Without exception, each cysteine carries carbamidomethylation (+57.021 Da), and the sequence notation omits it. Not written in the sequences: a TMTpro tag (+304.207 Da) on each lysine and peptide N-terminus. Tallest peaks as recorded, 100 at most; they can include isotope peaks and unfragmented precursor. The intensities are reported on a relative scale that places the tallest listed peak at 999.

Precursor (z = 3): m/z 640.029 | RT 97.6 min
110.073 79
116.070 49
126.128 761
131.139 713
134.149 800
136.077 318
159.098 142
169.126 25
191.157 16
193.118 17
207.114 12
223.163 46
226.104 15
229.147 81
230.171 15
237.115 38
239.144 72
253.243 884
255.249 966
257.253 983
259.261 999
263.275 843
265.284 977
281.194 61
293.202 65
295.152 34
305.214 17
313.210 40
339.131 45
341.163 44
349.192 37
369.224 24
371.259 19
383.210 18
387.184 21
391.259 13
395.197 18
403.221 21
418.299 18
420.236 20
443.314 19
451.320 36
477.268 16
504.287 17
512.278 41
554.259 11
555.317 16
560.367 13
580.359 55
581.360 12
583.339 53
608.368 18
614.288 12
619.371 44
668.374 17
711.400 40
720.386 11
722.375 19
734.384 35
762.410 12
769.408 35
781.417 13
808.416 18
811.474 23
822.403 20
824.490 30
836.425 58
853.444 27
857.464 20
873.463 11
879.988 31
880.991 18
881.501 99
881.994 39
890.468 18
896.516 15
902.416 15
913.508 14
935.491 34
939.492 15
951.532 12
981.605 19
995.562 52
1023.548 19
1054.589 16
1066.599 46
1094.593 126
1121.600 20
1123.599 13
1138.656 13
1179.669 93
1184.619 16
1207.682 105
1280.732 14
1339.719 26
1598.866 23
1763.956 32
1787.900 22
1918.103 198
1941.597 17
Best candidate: YRDNVAALMEK (high, 90%)
Molecular formula: C72[13C]14H142N18[15N]4O24S | Explained intensity: 30% | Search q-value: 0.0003 | Source protein: Serine/threonine-protein kinase VRK1 (Vrk1, A0A8C2M2U9) | Position in protein: 278-288 | Taxon: Cricetulus griseus | Measured neutral mass: 1917.065 Da | Stretches of unproven order: Y1-D3, V5-A6
Identified fragments:
m/z 451.320: y1
m/z 580.359: y2
m/z 711.400: y3
m/z 824.490: y4
m/z 1179.669: y8
m/z 853.444: b4
m/z 1023.548: b6
m/z 512.278: b6^2+
m/z 1094.593: b7
m/z 1207.682: b8
m/z 734.384: b10^2+
m/z 722.375: b3-NH3
m/z 836.425: b4-NH3
m/z 935.491: b5-NH3
m/z 995.562: a6
m/z 1066.599: a7
m/z 136.077: immonium Y
m/z 305.214: intact tag
m/z 126.128: reporter ion
m/z 131.139: reporter ion
m/z 134.149: reporter ion
m/z 581.360: y2 iso1

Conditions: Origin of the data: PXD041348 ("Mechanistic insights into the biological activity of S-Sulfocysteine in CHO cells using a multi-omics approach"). Organism of origin: Cricetulus griseus. The proteins were cleaved with trypsin. The measurements were made on timsTOF Pro.